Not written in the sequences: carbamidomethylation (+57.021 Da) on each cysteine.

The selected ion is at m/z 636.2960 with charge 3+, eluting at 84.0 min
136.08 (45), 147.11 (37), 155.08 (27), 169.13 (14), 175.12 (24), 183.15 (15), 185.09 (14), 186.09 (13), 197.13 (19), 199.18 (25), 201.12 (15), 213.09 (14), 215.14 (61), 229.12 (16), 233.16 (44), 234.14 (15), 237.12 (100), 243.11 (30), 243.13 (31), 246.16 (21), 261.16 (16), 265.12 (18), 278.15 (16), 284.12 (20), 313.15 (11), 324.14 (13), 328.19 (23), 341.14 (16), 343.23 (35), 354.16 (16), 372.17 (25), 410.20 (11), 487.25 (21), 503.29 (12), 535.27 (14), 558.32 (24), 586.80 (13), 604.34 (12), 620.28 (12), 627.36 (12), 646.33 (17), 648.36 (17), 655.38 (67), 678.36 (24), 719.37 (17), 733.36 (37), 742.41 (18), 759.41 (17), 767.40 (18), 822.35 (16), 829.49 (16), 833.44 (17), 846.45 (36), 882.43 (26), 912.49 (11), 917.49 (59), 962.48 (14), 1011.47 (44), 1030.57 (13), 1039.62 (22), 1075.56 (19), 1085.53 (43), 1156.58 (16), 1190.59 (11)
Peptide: TYFSHWPDMSPGSAPVK (probable, 90%)
Modified residues: none; Formula: C88H123N21O25S; Precursor error: -3.0 ppm; Share of listed intensity explained: 32%; Backbone bonds with an ion: 7 of 16; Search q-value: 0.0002
Annotated peaks:
237.12,a2
655.38,y7
136.08,immonium Y
1085.53,y11
147.11,y1
343.23,y3
372.17,internal FSH
558.32,y6
328.19,y7(2+)
265.12,b2
742.41,y8
822.35,b6
354.16,internal FSH-H2O
313.15,internal PGSA
410.20,internal PGSAP

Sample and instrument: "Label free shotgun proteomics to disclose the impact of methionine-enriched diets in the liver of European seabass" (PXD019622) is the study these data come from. The material is from Dicentrarchus labrax. Conditions of this sample: material: liver; time: 85 days of feeding. Proteins were cut into peptides with trypsin. The instrument was Q Exactive.